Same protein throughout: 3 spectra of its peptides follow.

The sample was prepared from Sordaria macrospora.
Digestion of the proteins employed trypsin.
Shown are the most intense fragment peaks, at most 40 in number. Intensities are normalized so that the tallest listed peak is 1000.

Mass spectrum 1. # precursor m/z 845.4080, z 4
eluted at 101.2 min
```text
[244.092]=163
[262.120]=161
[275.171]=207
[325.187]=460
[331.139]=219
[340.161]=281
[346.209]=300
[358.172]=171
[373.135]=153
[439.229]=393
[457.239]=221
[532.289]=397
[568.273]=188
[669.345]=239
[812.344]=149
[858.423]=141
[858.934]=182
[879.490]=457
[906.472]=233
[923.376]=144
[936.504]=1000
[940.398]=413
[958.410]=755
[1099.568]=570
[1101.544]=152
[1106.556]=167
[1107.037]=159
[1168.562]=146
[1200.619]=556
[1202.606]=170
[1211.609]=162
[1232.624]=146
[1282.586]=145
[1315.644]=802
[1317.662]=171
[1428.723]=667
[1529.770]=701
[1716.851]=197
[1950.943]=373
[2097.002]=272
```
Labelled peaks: 275.171 y3+ +AGK, 346.209 y4+ +A, 532.289 y5+ +W, 669.345 y6+ +H, 879.490 y8+ +PL, 936.504 y9+ +G, 1099.568 y10+ +Y, 1200.619 y11+ +T, 1315.644 y12+ +D, 1428.723 y13+ +L, 1529.770 y14+ +T, 858.423 y15++ +W, 2097.002 y18+ +FSF, 358.172 b4+, 457.239 b5+ +V, 958.410 b9+, 1282.586 b12+ +PIN, 340.161 b4-H2O+, 439.229 b5-H2O+, 568.273 b6-H2O+, 812.344 b8-NH3+, 940.398 b9-H2O+, 244.092 int DQ, 262.120 int NF, 325.187 int PIN, 373.135 int EDQ
Plausible peptides: {"AGQTVEDQEPINFSFWTLDTYGPLHWAAGK": "near certain, 99%"}

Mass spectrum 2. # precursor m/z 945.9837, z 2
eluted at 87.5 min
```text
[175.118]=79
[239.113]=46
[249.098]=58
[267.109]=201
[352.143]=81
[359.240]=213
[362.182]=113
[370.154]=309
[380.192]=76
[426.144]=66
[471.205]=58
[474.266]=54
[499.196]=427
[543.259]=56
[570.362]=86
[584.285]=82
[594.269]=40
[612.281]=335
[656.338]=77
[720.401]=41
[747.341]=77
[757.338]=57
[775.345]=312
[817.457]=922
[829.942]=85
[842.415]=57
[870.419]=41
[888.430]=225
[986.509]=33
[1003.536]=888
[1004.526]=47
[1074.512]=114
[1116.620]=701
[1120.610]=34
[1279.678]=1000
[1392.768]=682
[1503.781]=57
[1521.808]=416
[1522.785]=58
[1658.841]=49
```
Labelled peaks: 175.118 y1+ +R, 359.240 y3+ +AI, 474.266 y4+ +D, 720.401 y6+ +FV, 817.457 y7+ +P, 1003.536 y8+ +W, 1116.620 y9+ +L, 1279.678 y10+ +Y, 1392.768 y11+ +L, 1521.808 y12+ +E, 829.942 y13++ +H, 370.154 b3+ +TMH, 499.196 b4+ +E, 612.281 b5+ +L, 775.345 b6+ +Y, 888.430 b7+ +L, 1074.512 b8+ +W, 986.509 y8-NH3+, 352.143 b3-H2O+, 594.269 b5-H2O+, 757.338 b6-H2O+, 870.419 b7-H2O+, 471.205 a4+, 584.285 a5+, 239.113 int HE-CO, 249.098 int HE-H2O, 267.109 int HE, 362.182 int HEL-H2O, 380.192 int HEL, 543.259 int HELY
Plausible peptides: {"TMHELYLWPFVDAIR": "near certain, 99%"}

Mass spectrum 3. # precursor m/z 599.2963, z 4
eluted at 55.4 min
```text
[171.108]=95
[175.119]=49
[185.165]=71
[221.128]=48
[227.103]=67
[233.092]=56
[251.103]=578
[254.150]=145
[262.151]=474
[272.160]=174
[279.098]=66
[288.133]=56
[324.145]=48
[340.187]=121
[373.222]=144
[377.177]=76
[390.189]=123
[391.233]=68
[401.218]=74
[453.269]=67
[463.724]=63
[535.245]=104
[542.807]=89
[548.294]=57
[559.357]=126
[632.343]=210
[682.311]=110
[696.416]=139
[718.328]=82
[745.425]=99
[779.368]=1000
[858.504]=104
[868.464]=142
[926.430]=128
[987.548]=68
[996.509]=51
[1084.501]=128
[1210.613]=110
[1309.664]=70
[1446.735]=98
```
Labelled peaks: 175.119 y1+ +R, 559.357 y5+, 696.416 y6+ +H, 868.464 y8+ +GD, 996.509 y9+ +Q, 548.294 y10++ +V, 1210.613 y11+ +D, 1309.664 y12+ +V, 1446.735 y13+ +H, 279.098 b2+ +DY, 251.103 a2+, 254.150 int GTL-H2O, 272.160 int GTL
Plausible peptides: {"DYQQINWHVDVQGDHGTLIR": "near certain, 99%"}

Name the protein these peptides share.
Beta-glucosidase cel3A (SMACR_04515, A0A8S8ZR20).

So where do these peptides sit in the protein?
TMHELYLWPFVDAIR (238-252), AGQTVEDQEPINFSFWTLDTYGPLHWAAGK (358-387), DYQQINWHVDVQGDHGTLIR (388-407).

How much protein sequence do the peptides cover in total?
The peptides include 65 of the 875 residues of the protein (7%).